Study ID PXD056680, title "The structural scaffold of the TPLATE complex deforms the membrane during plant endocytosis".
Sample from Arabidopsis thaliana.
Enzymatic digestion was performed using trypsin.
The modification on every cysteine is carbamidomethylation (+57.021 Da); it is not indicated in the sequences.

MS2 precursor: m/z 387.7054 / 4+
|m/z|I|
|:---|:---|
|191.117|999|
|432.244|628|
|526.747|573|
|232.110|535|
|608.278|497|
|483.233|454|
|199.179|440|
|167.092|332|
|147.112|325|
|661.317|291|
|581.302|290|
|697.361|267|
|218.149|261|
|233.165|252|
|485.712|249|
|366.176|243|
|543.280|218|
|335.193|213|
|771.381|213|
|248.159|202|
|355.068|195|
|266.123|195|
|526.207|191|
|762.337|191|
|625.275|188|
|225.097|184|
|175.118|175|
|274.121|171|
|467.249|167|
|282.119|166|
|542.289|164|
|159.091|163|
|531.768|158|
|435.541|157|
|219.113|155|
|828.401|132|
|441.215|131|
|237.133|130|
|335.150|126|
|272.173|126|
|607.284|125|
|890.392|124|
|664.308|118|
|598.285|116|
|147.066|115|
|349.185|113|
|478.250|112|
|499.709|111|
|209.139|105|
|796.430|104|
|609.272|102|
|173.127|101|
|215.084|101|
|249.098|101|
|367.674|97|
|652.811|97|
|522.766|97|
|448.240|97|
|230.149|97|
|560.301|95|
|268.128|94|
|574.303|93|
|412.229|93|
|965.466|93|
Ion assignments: {"y1 +K": 147.112, "y2 +T": 248.159, "y3 +S": 335.193, "y4 +P": 432.244, "y5 +Q": 560.301, "y6 +H": 697.361, "y6^2": 349.185, "y7 +V": 796.430, "y8^2 +H": 467.249, "y9^2 +E": 531.768, "y10^2 +V": 581.302, "y11^2 +C": 661.317, "y11^3": 441.215, "y2-18": 230.149, "y5-18": 542.289, "y5-17": 543.280, "y9-18^2": 522.766, "y11-17^2": 652.811, "a2": 199.179, "int VEH": 366.176, "int CVEH": 526.207}
Best hit: LLCVEHVHQPSTK, secure, 99%
Modifications: only the fixed ones; Molecular formula: C67H110N20O20S; Calculated mass: 1546.7926 Da; Mass error: -0.1 ppm; Matched intensity: 34%; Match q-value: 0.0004